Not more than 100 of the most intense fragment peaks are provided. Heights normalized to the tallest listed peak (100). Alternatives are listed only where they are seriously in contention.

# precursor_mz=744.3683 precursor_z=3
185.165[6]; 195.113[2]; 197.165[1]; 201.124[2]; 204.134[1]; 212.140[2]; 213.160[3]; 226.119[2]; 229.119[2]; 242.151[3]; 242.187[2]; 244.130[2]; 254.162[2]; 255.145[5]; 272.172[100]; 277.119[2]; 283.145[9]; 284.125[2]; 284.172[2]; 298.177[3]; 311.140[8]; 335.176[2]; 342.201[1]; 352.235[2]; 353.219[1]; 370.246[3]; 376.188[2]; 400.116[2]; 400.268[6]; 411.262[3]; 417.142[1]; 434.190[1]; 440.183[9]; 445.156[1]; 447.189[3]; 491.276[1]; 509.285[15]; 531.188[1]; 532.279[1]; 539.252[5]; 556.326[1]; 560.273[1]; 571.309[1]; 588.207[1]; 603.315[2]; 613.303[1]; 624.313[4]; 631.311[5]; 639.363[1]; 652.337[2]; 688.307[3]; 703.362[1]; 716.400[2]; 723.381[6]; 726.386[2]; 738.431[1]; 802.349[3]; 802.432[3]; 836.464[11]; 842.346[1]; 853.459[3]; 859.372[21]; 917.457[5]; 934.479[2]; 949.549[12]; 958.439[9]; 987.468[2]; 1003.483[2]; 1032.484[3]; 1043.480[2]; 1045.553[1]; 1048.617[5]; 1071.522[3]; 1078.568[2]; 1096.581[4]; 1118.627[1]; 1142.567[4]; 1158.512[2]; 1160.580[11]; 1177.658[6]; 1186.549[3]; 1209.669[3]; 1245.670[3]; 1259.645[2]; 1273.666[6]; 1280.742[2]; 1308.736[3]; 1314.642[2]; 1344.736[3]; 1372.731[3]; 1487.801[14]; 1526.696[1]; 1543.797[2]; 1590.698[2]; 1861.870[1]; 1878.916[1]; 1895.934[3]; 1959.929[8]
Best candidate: KLQWM(ox)VDKDLVGNWDDPR - confident, 99%
Cleavages seen: 13 of 17
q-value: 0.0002
Order not fixed by the main ion series: K1-L2, W14-D16, P17-R18
Identified fragments: 185.165: int LV-CO, 201.124: int DL-CO, 213.160: int LV, 229.119: int DL, 242.151: int LQ, 242.187: b(2), 244.130: int DK, 254.162: y(2)-H2O, 255.145: y(2)-NH3, 272.172: y(2), 352.235: b(3)-H2O, 353.219: b(3)-NH3, 370.246: b(3), 417.142: int WDD, 531.188: int NWDD, 556.326: b(4), 639.363: b(5)-CH4SO, 688.307: y(5), 703.362: b(5), 738.431: b(6)-CH4SO, 802.349: y(6), 802.432: b(6), 842.346: y(7)-NH3, 853.459: b(7)-CH4SO, 859.372: y(7), 917.457: b(7), 958.439: y(8), 1045.553: b(8), 1071.522: y(9), 1096.581: b(9)-CH4SO, 1142.567: b(9)-H2O, 1160.580: b(9), 1186.549: y(10), 1209.669: b(10)-CH4SO, 1245.670: a(10), 1273.666: b(10), 1308.736: b(11)-CH4SO, 1314.642: y(11), 1344.736: a(11), 1372.731: b(11), 1543.797: b(13), 1861.870: y(15), 1895.934: b(16)-CH4SO, 1959.929: b(16)

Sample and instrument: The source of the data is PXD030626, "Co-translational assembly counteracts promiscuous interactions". This one is from Saccharomyces cerevisiae. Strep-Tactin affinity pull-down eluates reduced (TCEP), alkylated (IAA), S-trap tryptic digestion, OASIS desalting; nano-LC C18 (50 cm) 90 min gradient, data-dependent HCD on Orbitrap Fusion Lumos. Conditions of this sample: material: affinity pull-down eluate. Digestion: trypsin. The instrument was Orbitrap Fusion Lumos. The software merged each recognised isotope cluster into one peak at charge 1.